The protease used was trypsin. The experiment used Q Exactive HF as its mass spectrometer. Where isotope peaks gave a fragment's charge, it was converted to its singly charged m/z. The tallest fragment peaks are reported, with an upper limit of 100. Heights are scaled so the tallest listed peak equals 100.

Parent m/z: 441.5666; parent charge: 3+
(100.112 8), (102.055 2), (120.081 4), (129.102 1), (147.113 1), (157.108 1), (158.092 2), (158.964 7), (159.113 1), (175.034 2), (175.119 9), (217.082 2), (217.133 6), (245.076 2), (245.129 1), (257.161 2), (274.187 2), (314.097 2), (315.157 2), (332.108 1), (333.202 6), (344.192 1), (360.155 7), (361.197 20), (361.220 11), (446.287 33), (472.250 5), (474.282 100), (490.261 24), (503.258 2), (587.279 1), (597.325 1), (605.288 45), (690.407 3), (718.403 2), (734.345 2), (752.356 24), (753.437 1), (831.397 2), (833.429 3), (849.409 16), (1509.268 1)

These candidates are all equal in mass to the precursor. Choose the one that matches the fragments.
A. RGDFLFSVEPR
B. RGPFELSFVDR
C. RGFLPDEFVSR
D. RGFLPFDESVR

D, RGFLPFDESVR. A count of matched b and y ions gives 1 for A, 1 for B, 6 for C and 11 for D.

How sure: confident, 99%
Matched peaks: 474.282 [b4], 605.288 [y5], 446.287 [a4], 752.356 [y6], 490.261 [y4], 361.197 [b3], 849.409 [y7], 361.220 [y3], 175.119 [y1], 360.155 [PFD internal], 333.202 [a3], 217.133 [PF-CO internal], 472.250 [y4-H2O], 120.081 [Imm-F], 690.407 [a6], 833.429 [b7], 158.092 [y1-NH3], 217.082 [ES internal], 274.187 [y2], 245.076 [DE internal], 257.161 [y2-NH3], 314.097 [DES-H2O internal], 718.403 [b6], 734.345 [y6-H2O], 102.055 [Imm-E], 831.397 [y7-H2O], 157.108 [y1-H2O], 245.129 [PF internal], 587.279 [y5-H2O], 344.192 [y3-NH3], 332.108 [DES internal]